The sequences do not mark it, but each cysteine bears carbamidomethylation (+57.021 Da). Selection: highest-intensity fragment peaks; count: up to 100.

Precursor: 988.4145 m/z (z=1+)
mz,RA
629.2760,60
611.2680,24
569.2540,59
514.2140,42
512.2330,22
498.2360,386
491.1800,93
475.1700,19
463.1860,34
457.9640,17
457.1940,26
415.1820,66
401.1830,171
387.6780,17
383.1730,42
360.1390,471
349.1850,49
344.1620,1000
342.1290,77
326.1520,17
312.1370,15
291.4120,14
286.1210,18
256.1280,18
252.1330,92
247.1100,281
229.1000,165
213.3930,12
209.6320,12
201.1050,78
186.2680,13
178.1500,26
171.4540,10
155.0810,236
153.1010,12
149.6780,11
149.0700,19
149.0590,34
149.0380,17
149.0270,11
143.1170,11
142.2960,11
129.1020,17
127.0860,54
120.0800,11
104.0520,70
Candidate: MPMMPGPPM
Conf.: very strong
Mods: none
Precursor error: +2.2 ppm
Intensity explained: 86%
Cleavages seen: 6 of 8
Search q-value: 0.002
Protein match: U1 small nuclear ribonucleoprotein C (SNRPC, P09234)
Protein positions: 130-138
Precursor neutral mass: 987.407 Da
Ion assignments: 247.11 [y2] | 344.16 [y3] | 401.18 [y4] | 498.24 [y5] | 629.28 [y6] | 229.10 [b2] | 360.14 [b3] | 491.18 [b4] | 326.15 [y3-H2O] | 383.17 [y4-H2O] | 201.11 [a2] | 463.19 [a4] | 127.09 [internal-PG-CO] | 155.08 [internal-PG] | 252.13 [internal-PGP] | 286.12 [internal-MPG] | 349.19 [internal-PGPP] | 457.19 [internal-PMMP] | 514.21 [internal-PMMPG] | 611.27 [internal-PMMPGP] | 104.05 [imm(M)]

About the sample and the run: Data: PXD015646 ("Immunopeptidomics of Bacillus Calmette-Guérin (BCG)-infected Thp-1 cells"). Conditions of this sample: organism: Homo sapiens infected with Mycobacterium bovis BCG; strain: THP-1; material: macrophage-like cells (PMA-differentiated); treatment: infection with BCG-GFP; extract: HLA class I-bound peptides (W6/32 immunoprecipitation); fraction: pooled odd HPLC fractions. There was no protease digestion in this experiment. Instrument of acquisition: Orbitrap Fusion Lumos.